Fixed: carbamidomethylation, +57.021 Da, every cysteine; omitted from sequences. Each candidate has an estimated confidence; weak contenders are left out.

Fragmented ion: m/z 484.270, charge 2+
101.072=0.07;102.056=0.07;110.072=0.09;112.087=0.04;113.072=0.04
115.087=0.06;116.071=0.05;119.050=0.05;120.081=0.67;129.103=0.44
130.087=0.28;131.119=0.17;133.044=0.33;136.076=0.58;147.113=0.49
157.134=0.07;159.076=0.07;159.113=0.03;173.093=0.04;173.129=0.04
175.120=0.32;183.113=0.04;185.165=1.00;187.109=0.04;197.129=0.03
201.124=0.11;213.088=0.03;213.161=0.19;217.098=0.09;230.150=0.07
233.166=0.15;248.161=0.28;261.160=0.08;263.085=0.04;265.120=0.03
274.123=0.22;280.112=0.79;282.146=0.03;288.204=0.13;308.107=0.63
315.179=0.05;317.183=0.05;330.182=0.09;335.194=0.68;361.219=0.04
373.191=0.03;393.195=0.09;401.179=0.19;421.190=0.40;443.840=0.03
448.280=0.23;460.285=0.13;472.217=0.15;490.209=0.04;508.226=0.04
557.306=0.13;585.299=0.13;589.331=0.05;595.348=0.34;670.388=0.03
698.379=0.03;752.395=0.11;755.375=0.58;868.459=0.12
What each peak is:
ion	m/z
y1 +K	147.11
y2 +T	248.16
y3 +S	335.19
y4 +I	448.28
y5 +F	595.35
y6 +C	755.38
y7 +L	868.46
b2 +VL	213.16
b3 +C	373.19
y1-H2O	129.10
y1-NH3	130.09
y2-H2O	230.15
y3-H2O	317.18
a2	185.17
IS-CO internal	173.13
IS-H2O internal	183.11
IS internal	201.12
FI-CO internal	233.17
FI internal	261.16
LC internal	274.12
CF-CO internal	280.11
CF internal	308.11
LCF internal	421.19
CFIS internal	508.23
F immonium	120.08
C(cam) immonium	133.04
Possible identities:
* VLCFISTK (near certain)
PTMs: only the fixed ones; Elemental formula: C44H74N10O12S; Calculated mass: 966.5208 Da; Cleavages seen: 7 of 7; Protein match: Uncharacterized protein (HMPREF9195_00572, A0AA87TFR6)

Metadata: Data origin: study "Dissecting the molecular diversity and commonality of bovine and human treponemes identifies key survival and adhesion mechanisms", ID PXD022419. Experimental condition: material: cell pellet. Protein cleavage by trypsin. Mass spectrometer: Q Exactive.